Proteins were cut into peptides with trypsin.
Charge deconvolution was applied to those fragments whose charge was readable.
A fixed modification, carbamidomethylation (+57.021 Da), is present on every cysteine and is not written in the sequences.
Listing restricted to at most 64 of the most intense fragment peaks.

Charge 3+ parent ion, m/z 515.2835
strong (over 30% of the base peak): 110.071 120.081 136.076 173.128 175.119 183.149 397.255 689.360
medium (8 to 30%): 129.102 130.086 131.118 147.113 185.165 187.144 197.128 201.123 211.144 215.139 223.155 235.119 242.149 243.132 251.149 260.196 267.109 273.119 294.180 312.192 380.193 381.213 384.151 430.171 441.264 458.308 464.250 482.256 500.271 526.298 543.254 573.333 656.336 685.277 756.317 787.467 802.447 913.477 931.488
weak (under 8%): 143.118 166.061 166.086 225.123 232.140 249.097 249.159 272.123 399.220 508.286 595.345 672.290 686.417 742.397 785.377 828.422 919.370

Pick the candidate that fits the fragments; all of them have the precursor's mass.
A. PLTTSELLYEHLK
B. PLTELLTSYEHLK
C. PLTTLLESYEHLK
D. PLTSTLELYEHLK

The answer is D, PLTSTLELYEHLK.

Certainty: 99%
Fragment ions:
  110.071 Imm-H
  129.102 y1-H2O
  130.086 y1-NH3
  136.076 Imm-Y
  147.113 y1
  183.149 a2
  187.144 internal LT-CO
  197.128 internal LT-H2O
  211.144 b2
  215.139 internal LT
  223.155 internal HL-CO
  225.123 internal LE-H2O
  243.132 internal LE
  249.097 internal EH-H2O
  251.149 internal HL
  260.196 y2
  267.109 internal EH
  294.180 b3-H2O
  312.192 b3
  380.193 internal EHL
  381.213 b4-H2O
  397.255 y3
  399.220 b4
  430.171 internal YEH
  482.256 b5-H2O
  500.271 b5
  508.286 y4-H2O
  526.298 y4
  543.254 internal LYEH
  595.345 b6-H2O
  689.360 y5
  742.397 b7
  802.447 y6
  913.477 y7-H2O
  931.488 y7